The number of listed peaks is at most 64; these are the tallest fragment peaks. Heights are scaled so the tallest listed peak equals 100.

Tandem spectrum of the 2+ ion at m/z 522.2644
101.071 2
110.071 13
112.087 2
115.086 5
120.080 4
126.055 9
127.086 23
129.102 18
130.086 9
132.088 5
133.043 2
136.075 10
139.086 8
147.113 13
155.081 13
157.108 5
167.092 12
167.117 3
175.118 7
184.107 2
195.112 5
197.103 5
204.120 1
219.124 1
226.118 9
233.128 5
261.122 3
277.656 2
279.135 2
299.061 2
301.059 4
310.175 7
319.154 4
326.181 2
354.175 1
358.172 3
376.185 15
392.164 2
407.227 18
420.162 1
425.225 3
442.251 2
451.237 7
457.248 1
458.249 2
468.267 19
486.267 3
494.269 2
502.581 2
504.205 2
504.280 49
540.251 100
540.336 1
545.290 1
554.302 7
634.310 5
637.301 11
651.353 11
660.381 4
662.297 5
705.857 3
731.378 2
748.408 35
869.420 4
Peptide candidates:
  RGPGGDPPYK: 0.99
Elemental formula: C46H70N14O14 | Protein match: Mucin-5B (MUC5B, Q9HC84) | Residues: 976-985 | Taxon: Homo sapiens | Precursor neutral mass: 1042.514 Da | Cleavage: one end was not made by the enzyme | Residues whose order the peaks leave open: R1-G5
Fragment assignments:
112.087 imm R-NH3
127.086 internal-GP-CO
129.102 y1-H2O
130.086 y1-NH3
136.075 imm Y
147.113 y1
155.081 internal-GP
167.117 internal-PP-CO
195.112 internal-PP
197.103 b2-NH3
233.128 internal-PY-CO
261.122 internal-PY
310.175 y2
319.154 b7++
358.172 y7-H2O++
407.227 y3
425.225 b5
486.267 y4-H2O
504.280 y4
540.251 b6
637.301 b7

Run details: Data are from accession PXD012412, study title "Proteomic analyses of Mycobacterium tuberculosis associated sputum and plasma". The study's record names Mycobacterium tuberculosis and Homo sapiens. Proteomic survey of sputum and blood plasma from people with active tuberculosis, latent tuberculosis and healthy individuals, aiming to find biomarkers that distinguish infection outcomes. Experimental condition: extract: FASP tryptic digest. Proteolytic enzyme: trypsin. Run on Q Exactive, fragmented with HCD.